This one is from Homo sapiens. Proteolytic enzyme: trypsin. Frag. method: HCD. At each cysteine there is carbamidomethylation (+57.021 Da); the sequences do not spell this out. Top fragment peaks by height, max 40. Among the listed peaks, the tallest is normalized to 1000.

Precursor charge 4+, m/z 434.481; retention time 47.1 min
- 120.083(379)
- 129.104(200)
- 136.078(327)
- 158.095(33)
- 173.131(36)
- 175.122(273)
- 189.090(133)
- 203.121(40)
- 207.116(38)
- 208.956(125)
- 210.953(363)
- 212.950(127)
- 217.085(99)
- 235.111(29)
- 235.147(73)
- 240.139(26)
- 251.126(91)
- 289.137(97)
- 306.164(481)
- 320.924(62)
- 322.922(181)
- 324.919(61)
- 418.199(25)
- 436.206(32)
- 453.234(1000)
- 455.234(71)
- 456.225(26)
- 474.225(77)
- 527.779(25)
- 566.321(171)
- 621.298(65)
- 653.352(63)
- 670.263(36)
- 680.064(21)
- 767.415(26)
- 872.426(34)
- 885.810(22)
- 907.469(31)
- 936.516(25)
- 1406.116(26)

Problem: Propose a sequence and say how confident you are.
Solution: SEKEFKAYVSLFMR (0.99)

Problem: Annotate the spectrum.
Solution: imm(F) = 120.083, imm(Y) = 136.078, y1-NH3 = 158.095, y1 = 175.122, a2 = 189.090, AY-CO internal = 207.116, b2 = 217.085, AY internal = 235.111, y2-NH3 = 289.137, y2 = 306.164, y3-NH3 = 436.206, y3 = 453.234, b4 = 474.225, y4 = 566.321, b5 = 621.298, y5 = 653.352

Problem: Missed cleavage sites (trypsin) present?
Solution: The sequence shows 2: after K3 and K6.

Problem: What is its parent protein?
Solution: Chromodomain-helicase-DNA-binding protein 4 (CHD4, Q14839), residues 1452 to 1465.

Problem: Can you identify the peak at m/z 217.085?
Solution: The ion b2 accounts for m/z 217.085: the first 2 residues (SE), charge 1+.